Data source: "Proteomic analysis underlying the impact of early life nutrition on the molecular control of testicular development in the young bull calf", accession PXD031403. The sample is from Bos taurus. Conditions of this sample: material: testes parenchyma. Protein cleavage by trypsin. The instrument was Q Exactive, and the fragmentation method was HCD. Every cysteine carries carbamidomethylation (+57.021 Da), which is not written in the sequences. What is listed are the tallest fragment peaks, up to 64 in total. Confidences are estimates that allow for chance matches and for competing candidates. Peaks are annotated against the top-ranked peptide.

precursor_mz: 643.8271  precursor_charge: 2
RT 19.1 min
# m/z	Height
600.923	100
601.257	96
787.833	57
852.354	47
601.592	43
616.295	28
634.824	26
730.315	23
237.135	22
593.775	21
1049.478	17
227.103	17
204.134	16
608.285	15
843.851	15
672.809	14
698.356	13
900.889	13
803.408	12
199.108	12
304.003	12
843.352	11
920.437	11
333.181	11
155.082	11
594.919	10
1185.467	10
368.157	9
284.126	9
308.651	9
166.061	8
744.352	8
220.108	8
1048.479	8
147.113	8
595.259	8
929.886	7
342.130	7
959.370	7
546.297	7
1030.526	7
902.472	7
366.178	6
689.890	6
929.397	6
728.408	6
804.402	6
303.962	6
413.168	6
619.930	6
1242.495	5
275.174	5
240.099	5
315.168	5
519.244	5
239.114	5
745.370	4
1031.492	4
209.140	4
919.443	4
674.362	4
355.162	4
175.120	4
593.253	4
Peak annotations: 175.120 is y(1)+, 546.297 is y(6)+, 674.362 is y(7)+, 803.408 is y(8)+, 902.472 is y(9)+, 1030.526 is y(10)+, 239.114 is b(2)-H2O+, 240.099 is b(2)-NH3+, 368.157 is b(3)-NH3+, 634.824 is precursor-H2O++
Top hit: QQQVEQAAAASR (90%)
Mods: none; Formula: C51H87N19O20; Calculated monoisotopic mass: 1285.6375 Da; Mass error: +1.7 ppm; Cleavages seen: 6 of 11; Protein: Ciliary rootlet coiled-coil, rootletin (CROCC, E1BBS9); Taxon: Bos taurus; Order not shown by the fragments: A7-S11
Probably co-isolated: AGPEDDEERGEGAPGEEGK, 3+, precursor 643.61. Ions: 147.113 is y(1)+, 204.134 is y(2)+, 333.181 is y(3)+, 355.162 is b(4)+, 519.244 is y(5)+, 616.295 is y(6)+, 744.352 is y(8)+, 1185.467 is b(11)+, 1242.495 is b(12)+